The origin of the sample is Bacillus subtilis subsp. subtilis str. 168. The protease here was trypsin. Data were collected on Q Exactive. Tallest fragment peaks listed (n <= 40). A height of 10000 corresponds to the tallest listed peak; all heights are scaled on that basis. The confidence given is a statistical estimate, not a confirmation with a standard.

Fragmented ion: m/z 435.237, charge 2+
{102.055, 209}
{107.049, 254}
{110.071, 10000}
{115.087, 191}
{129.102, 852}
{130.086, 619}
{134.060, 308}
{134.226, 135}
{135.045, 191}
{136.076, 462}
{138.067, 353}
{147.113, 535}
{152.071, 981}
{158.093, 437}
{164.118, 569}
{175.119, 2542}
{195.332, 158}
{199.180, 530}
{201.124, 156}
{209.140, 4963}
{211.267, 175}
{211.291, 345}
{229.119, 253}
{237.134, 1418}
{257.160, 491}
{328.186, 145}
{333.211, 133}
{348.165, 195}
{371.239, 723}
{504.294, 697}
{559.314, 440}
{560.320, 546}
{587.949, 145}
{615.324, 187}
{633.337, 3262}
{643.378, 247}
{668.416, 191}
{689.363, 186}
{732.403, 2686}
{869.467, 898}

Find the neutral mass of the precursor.
Evaluating 2 × (m/z − 1.00728) gives 868.459 Da.

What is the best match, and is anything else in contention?
1. HVEVMVR (confidence 98%)

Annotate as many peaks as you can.
Imm-E	102.055
Imm-H	110.071
y1-NH3	158.093
y1	175.119
int(VE-CO)	201.124
a2	209.140
int(VE)	229.119
b2	237.134
y2-NH3	257.160
int(VEV)	328.186
b3-H2O	348.165
y4	504.294
y5-H2O	615.324
y5	633.337
y6	732.403
precursor	869.467

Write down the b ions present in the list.
b2.